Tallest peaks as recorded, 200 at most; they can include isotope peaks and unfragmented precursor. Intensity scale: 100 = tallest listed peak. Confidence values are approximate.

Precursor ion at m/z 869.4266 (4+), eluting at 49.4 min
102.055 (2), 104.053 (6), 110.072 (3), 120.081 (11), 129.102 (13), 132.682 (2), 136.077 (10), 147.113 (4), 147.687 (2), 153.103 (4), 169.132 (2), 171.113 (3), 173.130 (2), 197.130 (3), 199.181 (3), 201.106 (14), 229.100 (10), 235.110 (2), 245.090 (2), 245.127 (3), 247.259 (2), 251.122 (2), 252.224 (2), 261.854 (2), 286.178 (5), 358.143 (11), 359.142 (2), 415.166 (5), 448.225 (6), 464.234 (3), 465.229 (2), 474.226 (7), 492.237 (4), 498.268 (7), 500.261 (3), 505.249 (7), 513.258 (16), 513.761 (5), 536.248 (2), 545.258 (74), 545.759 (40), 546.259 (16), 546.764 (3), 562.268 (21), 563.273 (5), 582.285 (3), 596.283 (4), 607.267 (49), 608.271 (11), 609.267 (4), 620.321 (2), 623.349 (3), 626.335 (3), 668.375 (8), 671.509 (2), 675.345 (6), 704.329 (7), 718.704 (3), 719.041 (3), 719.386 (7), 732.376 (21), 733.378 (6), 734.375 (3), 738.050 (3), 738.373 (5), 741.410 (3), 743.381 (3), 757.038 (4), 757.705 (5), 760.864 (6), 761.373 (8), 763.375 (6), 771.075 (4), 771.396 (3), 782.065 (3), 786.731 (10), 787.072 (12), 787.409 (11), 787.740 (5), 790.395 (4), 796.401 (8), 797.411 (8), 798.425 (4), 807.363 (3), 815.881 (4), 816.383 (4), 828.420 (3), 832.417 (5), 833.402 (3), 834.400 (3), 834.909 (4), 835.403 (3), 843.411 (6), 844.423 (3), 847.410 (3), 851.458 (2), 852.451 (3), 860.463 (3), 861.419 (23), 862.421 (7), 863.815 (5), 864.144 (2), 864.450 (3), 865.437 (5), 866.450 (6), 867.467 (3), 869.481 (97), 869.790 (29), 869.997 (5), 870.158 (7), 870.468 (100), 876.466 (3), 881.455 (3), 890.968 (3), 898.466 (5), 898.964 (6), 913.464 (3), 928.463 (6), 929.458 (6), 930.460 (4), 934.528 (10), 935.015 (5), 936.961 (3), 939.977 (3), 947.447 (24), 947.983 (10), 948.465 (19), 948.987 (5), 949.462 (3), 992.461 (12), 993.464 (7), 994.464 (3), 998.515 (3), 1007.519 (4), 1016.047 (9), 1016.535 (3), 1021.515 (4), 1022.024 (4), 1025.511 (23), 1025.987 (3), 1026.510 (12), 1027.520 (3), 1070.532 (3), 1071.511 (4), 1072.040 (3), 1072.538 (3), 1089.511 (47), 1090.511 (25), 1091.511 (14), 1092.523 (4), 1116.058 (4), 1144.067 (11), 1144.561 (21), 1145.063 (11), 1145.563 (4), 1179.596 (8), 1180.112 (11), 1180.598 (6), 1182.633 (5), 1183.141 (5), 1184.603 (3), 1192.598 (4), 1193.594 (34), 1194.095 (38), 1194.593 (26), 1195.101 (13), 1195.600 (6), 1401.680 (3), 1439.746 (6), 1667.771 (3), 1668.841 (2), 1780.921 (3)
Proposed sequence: MFGRDPKDPFSEIFKVFGMGVPMEGLGGPM(ox)GK
Confidence in the match: very strong, 99%
Other candidates: none close
PTMs: oxidation on M30
Elemental formula: C157H240N38O43S4
Calculated monoisotopic mass: 3473.6644 Da
Share of listed intensity explained: 56%
Protein's organism: Methanococcus maripaludis
Residues the ladder does not order: M1-R4, P9-F10, S11-I13, G18-G20, P29-G31
Peak assignments: 102.055 = E immonium, 104.053 = M immonium, 120.081 = F immonium, 129.102 = y1-H2O, 147.113 = y1, 169.132 = int VP-CO, 171.113 = int GL, 197.130 = int VP, 201.106 = int PM-CO, 229.100 = int PM, 235.110 = int FS, 245.127 = int PF, 251.122 = a2, 358.143 = int PME, 359.142 = int GGPM(ox), 415.166 = int PMEG, 448.225 = y4, 465.229 = b8-H2O(2+), 474.226 = b8(2+), 492.237 = b4, 498.268 = y6-CH4SO, 505.249 = y5, 513.258 = y11-CH4SO(2+), 513.761 = y11-CH4SO(2+) isotope, 536.248 = y11-H2O(2+), 545.258 = y11(2+), 545.759 = y11(2+) isotope, 546.259 = y11(2+) 2nd isotope, 546.764 = y11(2+) 3rd isotope, 562.268 = y6, 563.273 = y6 isotope, 596.283 = b10(2+), 607.267 = b5, 608.271 = b5 isotope, 668.375 = y8-CH4SO, 675.345 = y7, 704.329 = b6, 732.376 = y8, 733.378 = y8 isotope, 734.375 = y8 2nd isotope, 760.864 = b13(2+), 761.373 = b13(2+) isotope, 828.420 = b22(3+), 832.417 = b7, 843.411 = y24(3+), 861.419 = y9, 862.421 = y9 isotope, 898.466 = b15(2+), 898.964 = b15(2+) isotope, 928.463 = y10-CH4SO, 947.447 = b8, 947.983 = b16(2+), 992.461 = y10, 993.464 = y10 isotope, 994.464 = y10 2nd isotope, 1021.515 = b17(2+), 1022.024 = b17(2+) isotope, 1025.511 = y20-H2O(2+), 1071.511 = y11-H2O, 1089.511 = y11, 1090.511 = y11 isotope, 1091.511 = y11 2nd isotope, 1092.523 = y11 3rd isotope, 1144.067 = b20(2+), 1144.561 = b20(2+) isotope, 1145.063 = b20(2+) 2nd isotope, 1145.563 = b20(2+) 3rd isotope, 1184.603 = b21-H2O(2+), 1193.594 = b21(2+), 1194.095 = b21(2+) isotope, 1194.593 = b21(2+) 2nd isotope, 1195.101 = b21(2+) 3rd isotope, 1667.771 = b14

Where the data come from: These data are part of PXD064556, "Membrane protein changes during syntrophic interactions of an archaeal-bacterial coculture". The study's record names Nitratidesulfovibrio vulgaris str. Hildenborough and Methanococcus maripaludis S2. Sample conditions: treatment: monoculture; material: whole cells; medium: CCMA medium, anaerobic, 37 °C; time: stationary phase. Proteins were cut into peptides with trypsin. The spectra come from Orbitrap Exploris 480, and fragmentation was by HCD.